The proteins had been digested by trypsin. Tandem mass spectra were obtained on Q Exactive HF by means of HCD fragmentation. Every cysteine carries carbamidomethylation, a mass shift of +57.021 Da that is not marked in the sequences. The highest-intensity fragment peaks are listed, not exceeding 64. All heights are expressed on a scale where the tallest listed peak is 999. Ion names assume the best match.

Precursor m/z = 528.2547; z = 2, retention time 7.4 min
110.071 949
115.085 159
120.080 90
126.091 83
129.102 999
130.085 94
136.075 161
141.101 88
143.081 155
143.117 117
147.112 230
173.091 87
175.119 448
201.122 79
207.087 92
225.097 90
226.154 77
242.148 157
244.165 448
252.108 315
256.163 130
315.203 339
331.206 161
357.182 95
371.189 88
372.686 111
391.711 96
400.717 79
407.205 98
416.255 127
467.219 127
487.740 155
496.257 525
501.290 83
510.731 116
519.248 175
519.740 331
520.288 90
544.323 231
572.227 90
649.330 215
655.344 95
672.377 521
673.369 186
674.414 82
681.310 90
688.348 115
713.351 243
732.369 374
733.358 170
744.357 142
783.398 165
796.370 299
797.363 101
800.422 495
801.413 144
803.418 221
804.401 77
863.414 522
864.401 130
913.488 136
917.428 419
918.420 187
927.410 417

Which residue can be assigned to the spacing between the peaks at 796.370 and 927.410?
The spacing comes out at 131.040. That corresponds to methionine (M), residue mass 131.040.

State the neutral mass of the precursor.
The m/z less the proton mass (1.00728), all multiplied by 2, is 1054.495 Da.

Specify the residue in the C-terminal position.
Arginine [R].

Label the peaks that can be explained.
[(175.119, "y1"), (407.205, "y3"), (496.257, "parent-CH4SO^2+"), (519.248, "parent-H2O^2+"), (519.740, "parent-NH3^2+"), (520.288, "y4"), (649.330, "y5"), (732.369, "y6-CH4SO"), (796.370, "y6"), (863.414, "y7-CH4SO"), (927.410, "y7")]

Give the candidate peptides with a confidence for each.
KMM(ox)EIMTR
Confidence: 98%

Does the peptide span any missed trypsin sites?
Yes, 1; the enzyme did not cut after K1.